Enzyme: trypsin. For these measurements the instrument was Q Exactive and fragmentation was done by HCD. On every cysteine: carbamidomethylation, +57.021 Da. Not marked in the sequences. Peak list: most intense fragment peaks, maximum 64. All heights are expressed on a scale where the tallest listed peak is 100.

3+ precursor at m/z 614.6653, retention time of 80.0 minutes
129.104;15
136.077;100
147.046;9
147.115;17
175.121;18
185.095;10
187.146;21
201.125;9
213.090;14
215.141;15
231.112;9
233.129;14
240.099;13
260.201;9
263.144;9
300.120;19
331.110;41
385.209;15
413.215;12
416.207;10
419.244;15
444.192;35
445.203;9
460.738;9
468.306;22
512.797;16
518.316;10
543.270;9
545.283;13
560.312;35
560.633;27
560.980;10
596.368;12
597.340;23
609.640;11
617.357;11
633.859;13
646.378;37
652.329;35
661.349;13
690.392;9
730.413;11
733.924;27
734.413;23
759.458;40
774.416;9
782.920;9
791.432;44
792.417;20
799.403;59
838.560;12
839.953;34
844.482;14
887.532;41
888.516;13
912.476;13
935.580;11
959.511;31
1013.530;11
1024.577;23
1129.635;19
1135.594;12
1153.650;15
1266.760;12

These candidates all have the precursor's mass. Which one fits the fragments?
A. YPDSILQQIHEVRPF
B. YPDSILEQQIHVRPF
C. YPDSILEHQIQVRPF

YPDSILEHQIQVRPF (C). The b and y ion matches total 8 for A, 10 for B and 12 for C.

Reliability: very high, 99%
Annotation: 136.077 is imm Y | 233.129 is a2 | 263.144 is y2 | 300.120 is int(PDS) | 419.244 is y3 | 512.797 is y8(2+) | 518.316 is y4 | 560.312 is y14(3+) | 633.859 is y10(2+) | 646.378 is y5 | 690.392 is y11(2+) | 733.924 is y12(2+) | 759.458 is y6 | 782.920 is y13-NH3(2+) | 791.432 is y13(2+) | 839.953 is y14(2+) | 887.532 is y7 | 1024.577 is y8 | 1135.594 is y9-H2O